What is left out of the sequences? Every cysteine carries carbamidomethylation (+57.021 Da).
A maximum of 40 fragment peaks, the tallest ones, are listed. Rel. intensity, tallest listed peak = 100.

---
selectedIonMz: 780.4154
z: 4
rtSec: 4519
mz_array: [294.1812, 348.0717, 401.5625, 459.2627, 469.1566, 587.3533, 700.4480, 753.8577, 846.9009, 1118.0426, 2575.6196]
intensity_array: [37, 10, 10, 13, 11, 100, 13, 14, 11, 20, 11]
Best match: GVLLFGPPGTGKTLCARAVANRTDACFIR [uncertain]
Fragment assignments:
b6	587.3533

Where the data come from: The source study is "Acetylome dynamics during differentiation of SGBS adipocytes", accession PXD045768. This sample is of Homo sapiens origin. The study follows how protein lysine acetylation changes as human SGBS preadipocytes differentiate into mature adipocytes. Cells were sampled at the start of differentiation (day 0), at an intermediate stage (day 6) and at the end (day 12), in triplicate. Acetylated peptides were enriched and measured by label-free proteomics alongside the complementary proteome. Sample conditions: strain: SGBS; material: differentiating adipocytes (cells); treatment: adipogenic differentiation; extract: acetyl-lysine immunoaffinity enriched peptides. The peptides come from proteins digested with trypsin. These spectra were measured on Q Exactive HF.